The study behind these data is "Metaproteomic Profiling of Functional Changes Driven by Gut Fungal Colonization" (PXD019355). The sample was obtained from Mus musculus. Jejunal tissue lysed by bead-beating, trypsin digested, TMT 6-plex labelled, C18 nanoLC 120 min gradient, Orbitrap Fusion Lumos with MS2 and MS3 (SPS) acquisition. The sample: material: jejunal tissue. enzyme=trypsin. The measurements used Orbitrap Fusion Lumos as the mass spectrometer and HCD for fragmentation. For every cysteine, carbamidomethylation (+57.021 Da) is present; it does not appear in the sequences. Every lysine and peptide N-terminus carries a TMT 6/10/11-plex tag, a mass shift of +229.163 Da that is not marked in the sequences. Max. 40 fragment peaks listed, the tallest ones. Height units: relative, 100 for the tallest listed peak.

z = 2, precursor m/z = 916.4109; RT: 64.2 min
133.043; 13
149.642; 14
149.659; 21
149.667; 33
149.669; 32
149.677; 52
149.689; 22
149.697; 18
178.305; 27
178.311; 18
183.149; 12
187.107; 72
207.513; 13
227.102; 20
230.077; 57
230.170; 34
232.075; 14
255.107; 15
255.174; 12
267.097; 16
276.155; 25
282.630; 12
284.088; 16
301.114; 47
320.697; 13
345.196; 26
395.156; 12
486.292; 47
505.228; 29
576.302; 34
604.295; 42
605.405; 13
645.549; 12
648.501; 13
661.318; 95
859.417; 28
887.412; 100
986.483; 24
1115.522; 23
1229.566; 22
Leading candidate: DCVGPEVENACANPA, 0.99
PTMs: only the fixed ones; Theoretical neutral mass: 1830.8079 Da; Error: -0.4 ppm; Share of listed intensity explained: 50%; Backbone bonds with an ion: 9 of 14; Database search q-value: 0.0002; Protein: Phosphoglycerate kinase 1 (Pgk1, P09411); Observed mass: 1830.807 Da; Termini: one end was not made by the enzyme
Identified fragments: 887.412 b6, 661.318 b4, 187.107 y2, 604.295 b3, 230.170 cleaved tag, 576.302 a3, 505.228 b2, 859.417 a6, 345.196 b1, 986.483 b7, 1115.522 b8, 1229.566 b9, 227.102 int(PE), 232.075 int(AC), 133.043 imm(C(cam))